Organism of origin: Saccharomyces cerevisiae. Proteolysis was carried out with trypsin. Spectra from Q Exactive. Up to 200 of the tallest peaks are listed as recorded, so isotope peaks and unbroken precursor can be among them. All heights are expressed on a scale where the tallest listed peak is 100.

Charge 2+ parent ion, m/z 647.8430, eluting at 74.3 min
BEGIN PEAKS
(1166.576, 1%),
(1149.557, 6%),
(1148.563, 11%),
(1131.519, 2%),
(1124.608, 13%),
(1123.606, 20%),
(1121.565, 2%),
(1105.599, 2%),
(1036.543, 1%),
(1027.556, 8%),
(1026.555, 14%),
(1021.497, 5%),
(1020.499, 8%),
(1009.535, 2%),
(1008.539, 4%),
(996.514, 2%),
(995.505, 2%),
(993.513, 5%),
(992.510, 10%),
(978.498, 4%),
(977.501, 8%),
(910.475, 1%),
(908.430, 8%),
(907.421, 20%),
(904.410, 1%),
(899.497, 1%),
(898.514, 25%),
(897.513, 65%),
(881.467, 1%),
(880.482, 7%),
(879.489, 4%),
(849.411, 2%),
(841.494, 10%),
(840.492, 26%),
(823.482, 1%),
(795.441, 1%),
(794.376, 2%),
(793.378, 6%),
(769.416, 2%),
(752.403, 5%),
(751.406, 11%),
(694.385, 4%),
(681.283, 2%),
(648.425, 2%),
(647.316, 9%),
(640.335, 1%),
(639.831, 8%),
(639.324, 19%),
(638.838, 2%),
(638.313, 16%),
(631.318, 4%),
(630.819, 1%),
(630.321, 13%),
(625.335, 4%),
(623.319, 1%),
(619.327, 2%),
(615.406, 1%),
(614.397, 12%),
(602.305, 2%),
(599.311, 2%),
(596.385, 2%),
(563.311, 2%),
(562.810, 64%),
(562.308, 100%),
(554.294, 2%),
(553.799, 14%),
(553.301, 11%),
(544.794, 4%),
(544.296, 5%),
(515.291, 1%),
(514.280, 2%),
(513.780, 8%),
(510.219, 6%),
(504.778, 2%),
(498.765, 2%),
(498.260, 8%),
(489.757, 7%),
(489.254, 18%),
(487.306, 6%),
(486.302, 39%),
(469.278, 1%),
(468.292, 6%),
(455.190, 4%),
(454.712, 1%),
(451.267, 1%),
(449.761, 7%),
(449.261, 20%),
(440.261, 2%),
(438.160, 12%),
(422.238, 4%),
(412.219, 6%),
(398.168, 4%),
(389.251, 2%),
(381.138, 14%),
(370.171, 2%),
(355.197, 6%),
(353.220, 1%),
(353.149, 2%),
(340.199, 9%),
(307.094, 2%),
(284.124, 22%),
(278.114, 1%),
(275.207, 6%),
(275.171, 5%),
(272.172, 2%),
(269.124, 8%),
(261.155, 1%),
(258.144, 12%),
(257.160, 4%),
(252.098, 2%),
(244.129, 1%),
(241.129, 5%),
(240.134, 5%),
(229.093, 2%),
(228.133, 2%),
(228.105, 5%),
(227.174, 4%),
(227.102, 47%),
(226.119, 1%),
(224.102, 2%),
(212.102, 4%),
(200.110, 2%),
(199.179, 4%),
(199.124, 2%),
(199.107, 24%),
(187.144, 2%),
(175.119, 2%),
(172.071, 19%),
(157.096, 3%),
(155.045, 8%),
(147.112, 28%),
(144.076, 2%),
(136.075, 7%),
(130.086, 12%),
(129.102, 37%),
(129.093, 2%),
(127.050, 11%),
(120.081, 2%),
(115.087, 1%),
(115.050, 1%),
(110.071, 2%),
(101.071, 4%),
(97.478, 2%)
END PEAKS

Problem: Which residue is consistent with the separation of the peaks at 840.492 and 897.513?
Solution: Subtraction gives 57.021, which matches the residue mass of glycine (G) (57.021).

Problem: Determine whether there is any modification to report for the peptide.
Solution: No.

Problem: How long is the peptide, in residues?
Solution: Peptide length = 12 residues.

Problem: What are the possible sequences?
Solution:
1. GNPEGPEKPNKK [0.99]

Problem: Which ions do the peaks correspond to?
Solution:
m/z 147.11: y1 +K
m/z 275.21: y2 +K
m/z 389.25: y3 +N
m/z 486.30: y4 +P
m/z 614.40: y5 +K
m/z 840.49: y7 +PE
m/z 897.51: y8 +G
m/z 449.26: y8++
m/z 1026.56: y9 +E
m/z 513.78: y9++
m/z 1123.61: y10 +P
m/z 562.31: y10++
m/z 619.33: y11++ +N
m/z 172.07: b2 +GN
m/z 269.12: b3 +P
m/z 398.17: b4 +E
m/z 455.19: b5 +G
m/z 681.28: b7 +PE
m/z 1148.56: b11
m/z 129.10: y1-H2O
m/z 130.09: y1-NH3
m/z 468.29: y4-H2O
m/z 469.28: y4-NH3
m/z 880.48: y8-NH3
m/z 1008.54: y9-H2O
m/z 504.78: y9-H2O++
m/z 1105.60: y10-H2O
m/z 553.30: y10-H2O++
m/z 553.80: y10-NH3++
m/z 155.05: b2-NH3
m/z 252.10: b3-NH3
m/z 381.14: b4-NH3
m/z 438.16: b5-NH3
m/z 144.08: a2
m/z 241.13: a3
m/z 370.17: a4
m/z 638.84: p-H2O++
m/z 639.32: p-NH3++
m/z 199.11: PE-CO internal
m/z 212.10: NP internal
m/z 227.10: PE internal
m/z 240.13: EK-H2O internal
m/z 258.14: EK internal
m/z 284.12: PEG internal
m/z 340.20: KPN internal
m/z 355.20: PEK internal
m/z 412.22: GPEK internal
m/z 510.22: PEGPE internal
m/z 638.31: PEGPEK internal
m/z 694.39: PEKPNK internal
m/z 200.11: PE-CO internal M+1
m/z 228.11: PE internal M+1
m/z 449.76: y8++ M+1
m/z 487.31: y4 M+1
m/z 514.28: y9++ M+1
m/z 562.81: y10++ M+1
m/z 563.31: y10++ M+2
m/z 615.41: y5 M+1
m/z 639.83: p-NH3++ M+1
m/z 640.34: p-NH3++ M+2
m/z 841.49: y7 M+1
m/z 898.51: y8 M+1
m/z 1009.54: y9-H2O M+1
m/z 1027.56: y9 M+1
m/z 1124.61: y10 M+1
m/z 1149.56: b11 M+1